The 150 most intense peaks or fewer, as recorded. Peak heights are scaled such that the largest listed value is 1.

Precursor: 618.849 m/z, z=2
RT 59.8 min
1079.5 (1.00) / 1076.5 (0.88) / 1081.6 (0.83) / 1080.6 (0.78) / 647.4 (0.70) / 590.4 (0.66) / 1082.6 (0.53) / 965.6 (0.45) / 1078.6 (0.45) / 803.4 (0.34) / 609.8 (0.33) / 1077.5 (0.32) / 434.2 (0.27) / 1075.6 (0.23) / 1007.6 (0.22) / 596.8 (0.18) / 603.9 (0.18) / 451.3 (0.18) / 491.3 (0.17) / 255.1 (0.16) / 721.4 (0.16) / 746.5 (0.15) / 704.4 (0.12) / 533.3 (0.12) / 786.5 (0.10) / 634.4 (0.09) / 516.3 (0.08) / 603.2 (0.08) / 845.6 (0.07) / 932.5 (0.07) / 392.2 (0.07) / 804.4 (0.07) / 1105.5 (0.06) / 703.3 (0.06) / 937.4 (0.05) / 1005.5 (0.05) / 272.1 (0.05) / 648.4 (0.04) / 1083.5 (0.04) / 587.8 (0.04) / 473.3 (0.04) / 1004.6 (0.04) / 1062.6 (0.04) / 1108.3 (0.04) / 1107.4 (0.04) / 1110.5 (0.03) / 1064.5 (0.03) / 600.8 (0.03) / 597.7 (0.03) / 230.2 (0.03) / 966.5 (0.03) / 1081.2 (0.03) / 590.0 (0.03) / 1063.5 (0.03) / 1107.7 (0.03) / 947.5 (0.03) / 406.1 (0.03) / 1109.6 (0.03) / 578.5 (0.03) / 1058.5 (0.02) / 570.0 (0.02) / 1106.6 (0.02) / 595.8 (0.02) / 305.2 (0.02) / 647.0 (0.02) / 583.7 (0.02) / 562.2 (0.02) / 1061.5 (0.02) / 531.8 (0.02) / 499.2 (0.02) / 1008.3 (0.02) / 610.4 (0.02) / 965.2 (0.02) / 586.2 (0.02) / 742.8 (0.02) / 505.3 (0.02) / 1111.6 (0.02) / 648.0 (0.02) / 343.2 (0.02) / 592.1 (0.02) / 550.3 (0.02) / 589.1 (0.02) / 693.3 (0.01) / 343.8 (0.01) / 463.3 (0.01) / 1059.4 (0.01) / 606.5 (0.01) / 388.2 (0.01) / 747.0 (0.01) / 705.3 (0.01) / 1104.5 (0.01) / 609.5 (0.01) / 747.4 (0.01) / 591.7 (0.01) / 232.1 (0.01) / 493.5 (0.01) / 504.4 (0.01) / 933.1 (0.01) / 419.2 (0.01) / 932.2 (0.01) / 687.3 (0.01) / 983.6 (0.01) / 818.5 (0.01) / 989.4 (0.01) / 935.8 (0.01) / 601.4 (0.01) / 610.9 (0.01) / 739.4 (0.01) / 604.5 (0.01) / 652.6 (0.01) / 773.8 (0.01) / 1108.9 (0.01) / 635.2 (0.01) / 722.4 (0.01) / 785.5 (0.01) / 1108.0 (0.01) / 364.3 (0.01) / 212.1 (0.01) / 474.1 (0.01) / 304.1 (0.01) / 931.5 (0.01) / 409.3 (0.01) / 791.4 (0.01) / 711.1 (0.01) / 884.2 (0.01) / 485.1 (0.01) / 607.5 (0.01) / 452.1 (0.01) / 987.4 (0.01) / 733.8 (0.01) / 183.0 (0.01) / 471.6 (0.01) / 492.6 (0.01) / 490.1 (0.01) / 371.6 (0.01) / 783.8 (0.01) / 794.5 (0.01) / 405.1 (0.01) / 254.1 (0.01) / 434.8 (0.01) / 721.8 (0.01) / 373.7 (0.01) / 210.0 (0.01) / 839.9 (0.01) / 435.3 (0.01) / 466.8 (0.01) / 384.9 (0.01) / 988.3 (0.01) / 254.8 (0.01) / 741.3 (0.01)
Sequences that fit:
1. [TMTpro]-EVTSPFPR - very strong
PTMs: a TMTpro tag on the N-terminus; Monoisotopic mass: 1235.6835 Da; Bond coverage: 6 of 7; From protein: Aspartate--tRNA ligase (aspS, A0A291QBJ1); Protein positions: 269-276; Organism: Streptomyces formicae; Precursor neutral mass: 1235.683 Da; Stretches of unproven order: P5-F6
Matched peaks: 255.1 [y2-17]; 272.1 [y2]; 434.2 [b1]; 499.2 [y4-17]; 516.3 [y4]; 533.3 [b2]; 603.2 [y5]; 609.8 [prec-18^2]; 634.4 [b3]; 703.3 [b4-18]; 704.4 [y6]; 705.3 [y6 iso1]; 721.4 [b4]; 786.5 [y7-17]; 803.4 [y7]; 804.4 [y7 iso1]; 947.5 [b6-18]; 965.6 [b6]; 966.5 [b6 iso1]; 1062.6 [b7]; 1063.5 [b7 iso1]

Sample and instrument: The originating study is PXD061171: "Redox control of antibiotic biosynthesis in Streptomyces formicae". Sample from Streptomyces formicae. The sample: material: whole-cell biomass; medium: SFM agar; time: 5 days growth. The sample was digested using trypsin. The fragmentation method was CID, and the measurements were made on Orbitrap Eclipse. Fragments were measured at unit resolution, so match them within 0.5 m/z.